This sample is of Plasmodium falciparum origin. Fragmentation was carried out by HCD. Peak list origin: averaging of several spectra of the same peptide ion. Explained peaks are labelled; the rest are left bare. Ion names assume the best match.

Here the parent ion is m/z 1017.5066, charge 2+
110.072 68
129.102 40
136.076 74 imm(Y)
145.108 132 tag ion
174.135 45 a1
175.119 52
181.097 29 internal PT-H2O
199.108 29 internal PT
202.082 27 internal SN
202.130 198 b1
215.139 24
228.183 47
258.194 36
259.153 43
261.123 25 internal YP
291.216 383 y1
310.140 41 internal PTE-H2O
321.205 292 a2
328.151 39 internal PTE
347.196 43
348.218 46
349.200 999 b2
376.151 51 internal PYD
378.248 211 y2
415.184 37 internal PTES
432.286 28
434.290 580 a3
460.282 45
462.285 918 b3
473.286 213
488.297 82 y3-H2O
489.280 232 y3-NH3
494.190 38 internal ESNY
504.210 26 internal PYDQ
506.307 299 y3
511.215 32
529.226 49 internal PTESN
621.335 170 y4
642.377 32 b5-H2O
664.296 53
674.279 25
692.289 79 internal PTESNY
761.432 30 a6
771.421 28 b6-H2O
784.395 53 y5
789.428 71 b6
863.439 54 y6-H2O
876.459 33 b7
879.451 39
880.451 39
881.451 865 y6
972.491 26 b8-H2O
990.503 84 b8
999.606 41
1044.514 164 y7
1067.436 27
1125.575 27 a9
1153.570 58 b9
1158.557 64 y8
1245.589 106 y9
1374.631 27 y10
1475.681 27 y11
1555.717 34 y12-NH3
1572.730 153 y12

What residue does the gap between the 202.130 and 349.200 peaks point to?
The gap equals 147.070 and corresponds to phenylalanine (F), which has a residue mass of 147.068.

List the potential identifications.
1. (+144.10)-GFLPTESNYPYDQSK(+144.10) (prob. 99%)

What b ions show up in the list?
b1, b2, b3, b6, b7, b8 and b9.

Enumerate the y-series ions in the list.
y1, y2, y3, y4, y5, y6, y7, y8, y9, y10, y11 and y12.

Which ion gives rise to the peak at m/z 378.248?
m/z 378.248 is identified as y2, representing the last 2 residues (SK), charge 1+.